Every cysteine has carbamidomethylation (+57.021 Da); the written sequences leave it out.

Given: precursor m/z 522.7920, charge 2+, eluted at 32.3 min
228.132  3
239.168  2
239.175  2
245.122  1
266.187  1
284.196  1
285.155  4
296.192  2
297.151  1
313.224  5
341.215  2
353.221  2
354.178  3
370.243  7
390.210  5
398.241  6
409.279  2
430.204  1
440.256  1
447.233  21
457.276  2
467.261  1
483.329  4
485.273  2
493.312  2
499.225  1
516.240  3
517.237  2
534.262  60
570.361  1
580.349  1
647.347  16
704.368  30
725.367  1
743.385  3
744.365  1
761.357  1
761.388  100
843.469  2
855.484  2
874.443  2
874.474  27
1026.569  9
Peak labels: 390.210 = y4 | 447.233 = y5 | 534.262 = y6 | 647.347 = y7 | 704.368 = y8 | 761.388 = y9 | 874.474 = y10 | 284.196 = b3 | 341.215 = b4 | 398.241 = b5 | 245.122 = y2-NH3 | 430.204 = y5-NH3 | 517.237 = y6-NH3 | 743.385 = y9-H2O | 744.365 = y9-NH3 | 485.273 = y11-H2O++ | 266.187 = b3-H2O | 493.312 = b6-H2O | 580.349 = b7-H2O | 313.224 = a4 | 370.243 = a5
Candidate sequences:
#1 GLLGGLSGGASR, 0.99
Modifications: none
Elemental formula: C43H77N15O15
Theoretical neutral mass: 1043.5724 Da
Mass error: -2.8 ppm
Intensity explained: 85%
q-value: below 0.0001
Protein: HerA helicase-related ATPase (CCNA_00088, A0A0H3C2P9)
Location: 499-510
Protein's organism: Caulobacter vibrioides
Measured neutral mass: 1043.569 Da
Residues the ladder does not order: G1-L2, G9-R12

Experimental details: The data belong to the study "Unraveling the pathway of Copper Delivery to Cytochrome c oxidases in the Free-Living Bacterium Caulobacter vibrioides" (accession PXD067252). Species of origin: Caulobacter vibrioides NA1000. The sample: strain: NA1000; material: whole cells. Digestion enzyme: trypsin. Instrument used: timsTOF Pro.